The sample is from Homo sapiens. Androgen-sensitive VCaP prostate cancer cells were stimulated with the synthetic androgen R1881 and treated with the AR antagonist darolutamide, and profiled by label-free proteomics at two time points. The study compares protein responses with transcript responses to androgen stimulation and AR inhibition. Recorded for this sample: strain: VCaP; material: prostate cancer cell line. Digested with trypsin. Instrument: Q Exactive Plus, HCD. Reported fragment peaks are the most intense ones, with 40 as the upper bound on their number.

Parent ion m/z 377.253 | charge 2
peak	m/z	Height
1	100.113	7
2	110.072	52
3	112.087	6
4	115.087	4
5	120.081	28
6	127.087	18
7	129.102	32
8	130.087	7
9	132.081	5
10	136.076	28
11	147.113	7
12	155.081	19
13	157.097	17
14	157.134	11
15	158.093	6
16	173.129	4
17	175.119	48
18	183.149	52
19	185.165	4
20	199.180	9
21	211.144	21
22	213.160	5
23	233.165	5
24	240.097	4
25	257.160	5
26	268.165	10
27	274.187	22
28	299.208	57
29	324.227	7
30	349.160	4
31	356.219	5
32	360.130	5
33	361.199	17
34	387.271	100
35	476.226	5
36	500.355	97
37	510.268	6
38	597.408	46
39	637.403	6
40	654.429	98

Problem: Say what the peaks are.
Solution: 175.12 [y1], 274.19 [y2], 387.27 [y3], 500.36 [y4], 597.41 [y5], 299.21 [y5++], 654.43 [y6], 157.10 [b2], 158.09 [y1-NH3], 257.16 [y2-NH3], 637.40 [y6-NH3], 129.10 [a2], 127.09 [int(GP-CO)], 155.08 [int(GP)], 183.15 [int(PL-CO)], 185.17 [int(LV-CO)], 211.14 [int(PL)], 213.16 [int(LV)], 268.17 [int(GPL)], 324.23 [int(PLL)], 112.09 [Imm-R-NH3]

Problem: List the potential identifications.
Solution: VGPLLVR - firm

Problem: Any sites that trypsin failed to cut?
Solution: Missed sites: 0.

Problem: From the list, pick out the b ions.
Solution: b2.

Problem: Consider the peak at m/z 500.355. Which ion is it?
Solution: At m/z 500.355 the ion is y4, which denotes the last 4 residues (LLVR), charge 1+.